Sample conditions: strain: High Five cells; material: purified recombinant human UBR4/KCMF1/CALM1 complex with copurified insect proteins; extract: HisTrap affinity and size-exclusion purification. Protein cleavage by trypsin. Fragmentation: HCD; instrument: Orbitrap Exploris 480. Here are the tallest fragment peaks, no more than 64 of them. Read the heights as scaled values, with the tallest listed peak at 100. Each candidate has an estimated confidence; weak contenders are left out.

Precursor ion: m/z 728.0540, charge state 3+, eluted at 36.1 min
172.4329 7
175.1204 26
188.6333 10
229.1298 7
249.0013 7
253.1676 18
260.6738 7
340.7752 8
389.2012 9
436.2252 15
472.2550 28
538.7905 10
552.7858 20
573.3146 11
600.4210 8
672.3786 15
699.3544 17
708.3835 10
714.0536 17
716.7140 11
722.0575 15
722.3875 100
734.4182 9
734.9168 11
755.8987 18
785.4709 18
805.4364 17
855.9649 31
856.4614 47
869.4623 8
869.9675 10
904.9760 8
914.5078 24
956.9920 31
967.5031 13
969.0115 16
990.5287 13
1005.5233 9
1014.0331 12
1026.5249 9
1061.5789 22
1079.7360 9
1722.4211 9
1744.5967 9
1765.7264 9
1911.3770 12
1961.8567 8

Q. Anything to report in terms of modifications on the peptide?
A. The answer is no.

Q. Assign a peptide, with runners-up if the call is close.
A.
1) LRSDNERLHFELVQAQAR [very high]

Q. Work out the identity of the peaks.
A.
722.39,parent-17^3
856.46,y14^2 iso1
855.96,y14^2
956.99,y16^2
472.26,b4
175.12,y1
914.51,y8
1061.58,y9
552.79,b9-17^2
253.17,b2-17
785.47,y7
755.90,b12^2
699.35,b11^2
805.44,b13^2
969.01,b16^2
722.06,parent-18^3
672.38,y6
436.23,b7^2
967.50,b8-17
573.31,y5
734.92,y12^2 iso1
869.97,b14^2 iso1
1026.52,y17-17^2
734.42,y12^2
869.46,b14^2
904.98,b15^2
229.13,y2-17